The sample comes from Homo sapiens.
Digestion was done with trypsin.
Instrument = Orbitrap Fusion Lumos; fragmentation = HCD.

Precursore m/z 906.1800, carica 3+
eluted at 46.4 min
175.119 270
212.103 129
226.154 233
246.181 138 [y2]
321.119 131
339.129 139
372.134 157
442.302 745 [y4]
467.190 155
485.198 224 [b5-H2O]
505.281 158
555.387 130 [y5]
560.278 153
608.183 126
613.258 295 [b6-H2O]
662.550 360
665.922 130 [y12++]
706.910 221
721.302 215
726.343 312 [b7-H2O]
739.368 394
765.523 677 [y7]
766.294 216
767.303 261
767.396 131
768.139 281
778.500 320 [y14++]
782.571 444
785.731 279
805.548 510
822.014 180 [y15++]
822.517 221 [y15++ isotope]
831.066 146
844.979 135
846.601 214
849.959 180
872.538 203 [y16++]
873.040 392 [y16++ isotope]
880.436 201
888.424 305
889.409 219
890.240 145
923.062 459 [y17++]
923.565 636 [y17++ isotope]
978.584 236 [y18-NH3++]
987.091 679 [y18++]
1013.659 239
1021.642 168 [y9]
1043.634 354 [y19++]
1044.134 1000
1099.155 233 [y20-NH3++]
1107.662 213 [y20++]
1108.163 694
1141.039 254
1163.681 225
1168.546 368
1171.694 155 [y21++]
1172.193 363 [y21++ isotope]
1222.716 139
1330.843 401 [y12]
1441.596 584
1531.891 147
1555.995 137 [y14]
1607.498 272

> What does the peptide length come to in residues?
A total of 25 residues.

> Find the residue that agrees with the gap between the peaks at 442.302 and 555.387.
The interval measures 113.085 and matches leucine or isoleucine (L/I), residue mass 113.084.

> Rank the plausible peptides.
EGSTQQLQTTSPKPLVQQPILPVVK
Estimated confidence: very high